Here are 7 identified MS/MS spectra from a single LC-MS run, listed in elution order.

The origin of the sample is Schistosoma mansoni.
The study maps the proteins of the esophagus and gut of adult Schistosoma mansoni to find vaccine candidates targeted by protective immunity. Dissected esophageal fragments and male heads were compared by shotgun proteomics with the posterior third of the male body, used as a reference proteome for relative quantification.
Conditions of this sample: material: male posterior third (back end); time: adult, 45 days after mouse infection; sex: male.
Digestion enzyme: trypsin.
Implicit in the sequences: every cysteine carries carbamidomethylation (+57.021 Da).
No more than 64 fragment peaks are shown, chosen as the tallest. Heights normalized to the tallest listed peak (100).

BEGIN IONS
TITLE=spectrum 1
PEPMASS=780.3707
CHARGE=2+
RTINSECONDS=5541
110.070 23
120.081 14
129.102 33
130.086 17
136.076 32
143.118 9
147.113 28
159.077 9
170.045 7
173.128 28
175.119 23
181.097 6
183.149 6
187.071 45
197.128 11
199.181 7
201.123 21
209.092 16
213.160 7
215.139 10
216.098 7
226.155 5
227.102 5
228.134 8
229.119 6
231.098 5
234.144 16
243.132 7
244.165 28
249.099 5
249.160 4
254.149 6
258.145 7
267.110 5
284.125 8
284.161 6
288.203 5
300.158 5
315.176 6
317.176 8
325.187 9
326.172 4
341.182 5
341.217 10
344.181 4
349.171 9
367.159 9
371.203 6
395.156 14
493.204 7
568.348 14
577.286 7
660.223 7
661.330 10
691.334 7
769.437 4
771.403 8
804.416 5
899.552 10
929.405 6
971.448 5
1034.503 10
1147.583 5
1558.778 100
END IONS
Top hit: EPGEITELNLDN[Deamidated]SK (prob. 99%)
Calculated mass: 1558.7362 Da
Ions assigned:
147.113 → y1
234.144 → y2
349.171 → y3
577.286 → y5
691.334 → y6
804.416 → y7
1034.503 → y9
1147.583 → y10
227.102 → b2
284.125 → b3
129.102 → y1-H2O
130.086 → y1-NH3
209.092 → b2-H2O
395.156 → b4-H2O

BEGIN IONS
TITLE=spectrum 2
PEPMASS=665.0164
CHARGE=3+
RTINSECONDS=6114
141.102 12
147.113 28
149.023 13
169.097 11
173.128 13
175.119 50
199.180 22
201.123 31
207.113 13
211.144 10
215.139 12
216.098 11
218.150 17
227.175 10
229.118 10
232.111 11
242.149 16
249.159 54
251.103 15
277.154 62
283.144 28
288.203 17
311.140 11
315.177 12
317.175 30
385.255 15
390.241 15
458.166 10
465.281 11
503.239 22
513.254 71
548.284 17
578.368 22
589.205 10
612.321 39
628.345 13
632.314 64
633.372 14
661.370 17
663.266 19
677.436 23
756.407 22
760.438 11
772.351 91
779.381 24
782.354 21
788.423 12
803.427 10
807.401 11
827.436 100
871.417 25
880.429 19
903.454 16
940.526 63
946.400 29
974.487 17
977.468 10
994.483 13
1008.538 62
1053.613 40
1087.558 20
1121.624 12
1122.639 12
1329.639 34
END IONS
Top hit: LLTHLVSEDLVCVGSGHR at M+1 (prob. 99%)
Calculated mass: 1991.0258 Da
Source protein: dihydropyrimidinase (A0A3Q0KI64)
Location: 334-351
Ions assigned:
175.119 → y1
513.254 → y5
612.321 → y6
772.351 → y7
871.417 → y8
227.175 → b2
465.281 → b4
578.368 → b5
677.436 → b6
1008.538 → b9
1121.624 → b10
803.427 → b15-H2O++
199.180 → a2

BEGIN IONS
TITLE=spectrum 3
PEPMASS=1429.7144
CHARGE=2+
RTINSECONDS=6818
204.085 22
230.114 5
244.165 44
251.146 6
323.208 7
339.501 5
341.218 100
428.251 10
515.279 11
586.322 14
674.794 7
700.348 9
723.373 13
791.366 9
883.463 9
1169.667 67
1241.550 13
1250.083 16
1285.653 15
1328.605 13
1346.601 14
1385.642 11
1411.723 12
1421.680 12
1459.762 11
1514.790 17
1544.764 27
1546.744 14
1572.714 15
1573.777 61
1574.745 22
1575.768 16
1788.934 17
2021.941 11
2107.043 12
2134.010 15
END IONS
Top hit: DYEINRPTNNEILPTSYLHASSPPK at M+2 (prob. 90%)
Calculated mass: 2855.4090 Da
Ions assigned:
244.165 → y2
341.218 → y3
428.251 → y4
515.279 → y5
586.322 → y6
723.373 → y7
791.366 → b6
1346.601 → b11
2134.010 → b18
323.208 → y3-H2O
1328.605 → b11-H2O
1250.083 → b22-NH3++

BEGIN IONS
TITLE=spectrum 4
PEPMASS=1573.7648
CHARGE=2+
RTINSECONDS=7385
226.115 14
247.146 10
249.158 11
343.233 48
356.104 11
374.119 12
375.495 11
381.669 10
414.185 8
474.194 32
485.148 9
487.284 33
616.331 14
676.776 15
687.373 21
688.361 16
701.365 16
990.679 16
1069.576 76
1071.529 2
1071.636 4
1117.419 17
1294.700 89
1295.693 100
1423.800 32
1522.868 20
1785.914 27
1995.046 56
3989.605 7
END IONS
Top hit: YIEDEEVDSAPNFDVKPQPATIAEGSPVK at M+1 (prob. 90%)
Calculated mass: 3144.5139 Da
Source protein: Putative titin (G4V6G9)
Location: 561-589
Ions assigned:
343.233 → y3
487.284 → y5
616.331 → y6
687.373 → y7
1069.576 → y11
1294.700 → y13
1995.046 → y19
249.158 → a2
374.119 → int. EDE
474.194 → int. PNFD
1295.693 → y13 13C

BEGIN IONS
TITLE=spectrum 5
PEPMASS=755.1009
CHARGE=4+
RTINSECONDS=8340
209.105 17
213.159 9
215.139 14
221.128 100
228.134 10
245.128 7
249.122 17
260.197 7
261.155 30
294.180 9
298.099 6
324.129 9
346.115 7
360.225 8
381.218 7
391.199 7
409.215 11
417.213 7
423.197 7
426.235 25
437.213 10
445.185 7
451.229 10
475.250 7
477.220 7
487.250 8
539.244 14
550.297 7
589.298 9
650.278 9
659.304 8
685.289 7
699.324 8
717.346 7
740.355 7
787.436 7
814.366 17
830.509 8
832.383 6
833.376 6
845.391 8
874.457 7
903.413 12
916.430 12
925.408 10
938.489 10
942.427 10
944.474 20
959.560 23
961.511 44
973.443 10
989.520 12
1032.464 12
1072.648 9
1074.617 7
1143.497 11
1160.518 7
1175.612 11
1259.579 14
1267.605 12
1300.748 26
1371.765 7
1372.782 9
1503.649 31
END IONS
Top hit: AVTHSYWASFSHEPFQSIQFQYDNK (prob. 90%)
Calculated mass: 3016.3780 Da
Source protein: Antigen Sm21.7 (SM21.7, P32070)
Location: 150-174
Ions assigned:
261.155 → y2
539.244 → y4
814.366 → y6
942.427 → y7
409.215 → b4
659.304 → b6
845.391 → b7
423.197 → b7++
916.430 → b8
1503.649 → b13
650.278 → y5-NH3
925.408 → y7-NH3
391.199 → b4-H2O
973.443 → b17-NH3++

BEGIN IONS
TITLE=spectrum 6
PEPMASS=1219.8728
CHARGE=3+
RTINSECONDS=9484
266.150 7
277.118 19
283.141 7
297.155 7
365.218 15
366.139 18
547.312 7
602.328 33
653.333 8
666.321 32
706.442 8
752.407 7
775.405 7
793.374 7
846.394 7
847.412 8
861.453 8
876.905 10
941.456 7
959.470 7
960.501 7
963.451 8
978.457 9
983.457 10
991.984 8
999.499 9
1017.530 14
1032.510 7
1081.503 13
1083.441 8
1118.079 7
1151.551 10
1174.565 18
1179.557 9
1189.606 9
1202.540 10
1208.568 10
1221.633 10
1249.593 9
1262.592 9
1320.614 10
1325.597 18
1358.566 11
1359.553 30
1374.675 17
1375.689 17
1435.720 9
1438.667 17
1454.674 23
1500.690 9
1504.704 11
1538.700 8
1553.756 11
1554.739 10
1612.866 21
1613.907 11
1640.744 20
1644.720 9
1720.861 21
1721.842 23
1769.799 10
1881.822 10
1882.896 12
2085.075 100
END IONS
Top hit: EFYSEADASNCMQQIIESVNYCHQNNIVHR at M+1 (prob. 85%)
Calculated mass: 3655.5878 Da
Ions assigned:
752.407 → y6
1017.530 → y8
1454.674 → y11
1553.756 → y12
1640.744 → y13
1769.799 → y14
1882.896 → y15
277.118 → b2
876.905 → y14-NH3++
1320.614 → y21-NH3++

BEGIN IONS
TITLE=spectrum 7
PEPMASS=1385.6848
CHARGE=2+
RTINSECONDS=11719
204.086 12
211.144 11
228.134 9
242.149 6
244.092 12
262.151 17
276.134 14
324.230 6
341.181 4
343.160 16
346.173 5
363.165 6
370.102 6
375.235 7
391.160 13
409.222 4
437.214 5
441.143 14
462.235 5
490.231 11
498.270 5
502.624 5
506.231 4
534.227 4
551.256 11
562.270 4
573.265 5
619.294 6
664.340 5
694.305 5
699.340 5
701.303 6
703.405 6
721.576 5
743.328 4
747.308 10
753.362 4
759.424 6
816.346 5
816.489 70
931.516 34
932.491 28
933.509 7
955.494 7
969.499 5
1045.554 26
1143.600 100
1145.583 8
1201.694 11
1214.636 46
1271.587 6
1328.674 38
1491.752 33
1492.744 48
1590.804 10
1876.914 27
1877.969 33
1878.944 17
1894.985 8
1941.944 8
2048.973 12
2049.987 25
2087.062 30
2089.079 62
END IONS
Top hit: VGADFQPIGFM[Oxidation]VYNAPDDLNTLLSR at M+1 (prob. 98%)
Calculated mass: 2768.3480 Da
Ions assigned:
262.151 → y2
375.235 → y3
703.405 → y6
816.489 → y7
931.516 → y8
1143.600 → y10
1214.636 → y11
1328.674 → y12
1491.752 → y13
1590.804 → y14
1941.944 → y17
228.134 → b3
343.160 → b4
490.231 → b5
2048.973 → b19-H2O
462.235 → a5
211.144 → int. PI
244.092 → int. GAD
276.134 → int. FQ
391.160 → int. DFQ
562.270 → int. PIGFM[Oxidation]
1492.744 → y13 13C
2049.987 → b19-H2O 13C